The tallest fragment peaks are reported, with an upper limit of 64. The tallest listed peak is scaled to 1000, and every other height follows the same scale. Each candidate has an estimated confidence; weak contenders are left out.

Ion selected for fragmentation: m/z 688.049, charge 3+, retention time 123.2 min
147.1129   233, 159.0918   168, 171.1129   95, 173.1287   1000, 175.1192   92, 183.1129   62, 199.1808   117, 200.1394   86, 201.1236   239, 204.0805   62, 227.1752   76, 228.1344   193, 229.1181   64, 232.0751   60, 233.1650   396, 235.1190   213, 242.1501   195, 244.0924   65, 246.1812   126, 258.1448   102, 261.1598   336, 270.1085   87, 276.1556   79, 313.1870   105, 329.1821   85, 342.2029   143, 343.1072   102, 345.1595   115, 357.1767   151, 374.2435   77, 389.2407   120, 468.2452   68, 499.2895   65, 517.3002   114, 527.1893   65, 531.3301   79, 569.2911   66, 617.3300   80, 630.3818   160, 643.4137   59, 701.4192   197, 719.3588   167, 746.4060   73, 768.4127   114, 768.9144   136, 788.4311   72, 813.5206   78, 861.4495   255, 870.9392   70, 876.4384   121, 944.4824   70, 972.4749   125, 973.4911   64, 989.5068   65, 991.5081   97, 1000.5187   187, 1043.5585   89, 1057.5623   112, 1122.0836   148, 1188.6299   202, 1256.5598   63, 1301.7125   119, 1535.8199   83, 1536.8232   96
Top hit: TVQVVPHITDAIQEWVVK [high, 99%]
Monoisotopic mass: 2061.1259 Da | Explained intensity: 34% | Backbone bonds with an ion: 10 of 17 | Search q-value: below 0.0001 | Species: Dicentrarchus labrax
Peak identities:
- y1, 147.11
- imm W, 159.09
- y3++, 173.13
- b2-H2O, 183.11
- b2, 201.12
- y2, 246.18
- int. AIQ, 313.19
- b3, 329.18
- y4, 531.33
- y13++, 768.41
- y13++ iso1, 768.91
- y6, 788.43
- y10, 1188.63
- y11, 1301.71
- y13, 1535.82
- y13 iso1, 1536.82

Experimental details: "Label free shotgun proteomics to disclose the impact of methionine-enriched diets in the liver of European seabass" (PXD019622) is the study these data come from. The sample material stems from Dicentrarchus labrax. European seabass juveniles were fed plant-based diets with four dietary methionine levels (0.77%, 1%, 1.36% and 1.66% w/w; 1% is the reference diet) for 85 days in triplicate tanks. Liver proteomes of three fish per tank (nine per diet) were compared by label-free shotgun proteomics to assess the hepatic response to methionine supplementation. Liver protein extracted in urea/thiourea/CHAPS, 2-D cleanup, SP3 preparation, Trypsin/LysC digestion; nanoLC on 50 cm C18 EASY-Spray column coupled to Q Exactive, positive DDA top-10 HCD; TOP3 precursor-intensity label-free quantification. Sample conditions: material: liver; time: 85 days of feeding. Proteins were proteolysed with trypsin. Instrument | Q Exactive.